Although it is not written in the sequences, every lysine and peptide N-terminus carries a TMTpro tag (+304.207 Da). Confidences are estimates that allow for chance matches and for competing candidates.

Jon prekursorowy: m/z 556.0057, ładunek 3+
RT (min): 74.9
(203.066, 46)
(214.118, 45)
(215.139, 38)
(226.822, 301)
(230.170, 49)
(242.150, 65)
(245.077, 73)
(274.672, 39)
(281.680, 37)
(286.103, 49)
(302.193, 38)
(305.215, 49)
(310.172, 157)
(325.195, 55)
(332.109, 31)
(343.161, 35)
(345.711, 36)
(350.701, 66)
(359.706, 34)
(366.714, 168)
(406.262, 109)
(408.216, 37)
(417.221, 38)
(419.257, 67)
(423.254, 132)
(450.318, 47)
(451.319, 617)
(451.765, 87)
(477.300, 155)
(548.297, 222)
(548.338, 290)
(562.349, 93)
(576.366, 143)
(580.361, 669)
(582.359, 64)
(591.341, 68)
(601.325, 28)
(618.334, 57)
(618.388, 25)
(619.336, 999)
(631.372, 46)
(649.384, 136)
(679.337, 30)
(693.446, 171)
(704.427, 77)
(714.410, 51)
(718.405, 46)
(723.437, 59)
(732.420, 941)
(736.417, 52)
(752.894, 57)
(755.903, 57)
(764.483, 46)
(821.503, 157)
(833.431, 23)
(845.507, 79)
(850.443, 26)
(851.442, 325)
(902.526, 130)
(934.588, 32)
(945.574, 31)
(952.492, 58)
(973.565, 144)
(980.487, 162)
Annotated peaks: 451.319 -> y1 +K | 580.361 -> y2 +E | 693.446 -> y3 +L | 764.483 -> y4 +A | 821.503 -> y5 +G | 934.588 -> y6 +L | 419.257 -> b1 +N | 548.297 -> b2 +E | 619.336 -> b3 +A | 732.420 -> b4 +I | 845.507 -> b5 +L | 902.526 -> b6 +G | 973.565 -> b7 +A | 562.349 -> y2-H2O | 281.680 -> y2-H2O++ | 601.325 -> b3-H2O | 714.410 -> b4-H2O | 591.341 -> a3 | 704.427 -> a4 | 945.574 -> a7 | 242.150 -> internal-LGA | 305.215 -> cleaved tag
Rank 1: NEAILGALEK
Confidence: almost certain
Competing matches: none
PTMs: only the fixed ones; Theoretical neutral mass: 1664.9958 Da; Precursor error: -0.3 ppm; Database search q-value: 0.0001; From protein: Polysaccharide deacetylase-related protein (Bd0073, Q6MRK5); Residues: 43-52; Taxon: Bdellovibrio bacteriovorus; Measured neutral mass: 1664.995 Da; Order not shown by the fragments: none

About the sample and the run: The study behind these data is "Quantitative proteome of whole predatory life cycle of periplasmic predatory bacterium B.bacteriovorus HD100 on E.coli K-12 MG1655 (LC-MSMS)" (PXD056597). The sample derives from Bdellovibrio bacteriovorus HD100. Sample conditions: strain: HD100 and K-12 MG1655; material: cell pellet; genotype: wild type; medium: Ca/HEPES buffer. The sample was digested using trypsin. Recorded on Orbitrap Fusion Lumos.